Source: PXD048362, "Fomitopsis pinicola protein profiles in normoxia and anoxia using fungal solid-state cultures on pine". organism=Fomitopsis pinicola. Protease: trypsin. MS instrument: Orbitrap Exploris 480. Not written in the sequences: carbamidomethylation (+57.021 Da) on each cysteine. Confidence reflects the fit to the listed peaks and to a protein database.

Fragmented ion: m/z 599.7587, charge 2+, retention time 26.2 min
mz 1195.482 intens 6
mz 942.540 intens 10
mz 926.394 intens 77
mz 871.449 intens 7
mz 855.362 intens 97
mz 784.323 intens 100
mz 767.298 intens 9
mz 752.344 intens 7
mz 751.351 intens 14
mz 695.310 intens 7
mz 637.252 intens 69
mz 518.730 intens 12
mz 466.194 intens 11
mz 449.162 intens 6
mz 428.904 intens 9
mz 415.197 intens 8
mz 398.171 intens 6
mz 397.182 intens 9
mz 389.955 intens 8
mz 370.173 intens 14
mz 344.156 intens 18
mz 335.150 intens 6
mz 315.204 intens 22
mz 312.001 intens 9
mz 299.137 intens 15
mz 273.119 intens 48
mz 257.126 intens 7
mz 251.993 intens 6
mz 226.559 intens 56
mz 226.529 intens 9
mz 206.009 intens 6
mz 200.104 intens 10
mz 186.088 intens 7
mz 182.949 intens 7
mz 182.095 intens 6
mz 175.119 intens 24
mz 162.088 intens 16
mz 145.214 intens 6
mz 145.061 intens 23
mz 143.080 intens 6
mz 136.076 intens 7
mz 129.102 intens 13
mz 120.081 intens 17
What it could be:
* SGQAAFGNMCR, probability 99%
Calculated monoisotopic mass: 1197.5019 Da
Matched intensity: 67%
Backbone bonds with an ion: 8 of 10
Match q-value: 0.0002
Neutral mass: 1197.503 Da
Ions assigned:
120.08 immonium F
145.06 b2
175.12 y1
186.09 GQ internal
200.10 QA internal
257.13 GQA internal
273.12 b3
335.15 y2
344.16 b4
397.18 b5-H2O
398.17 b5-NH3
415.20 b5
449.16 y3-NH3
466.19 y3
637.25 y5
767.30 y6-NH3
784.32 y6
855.36 y7
926.39 y8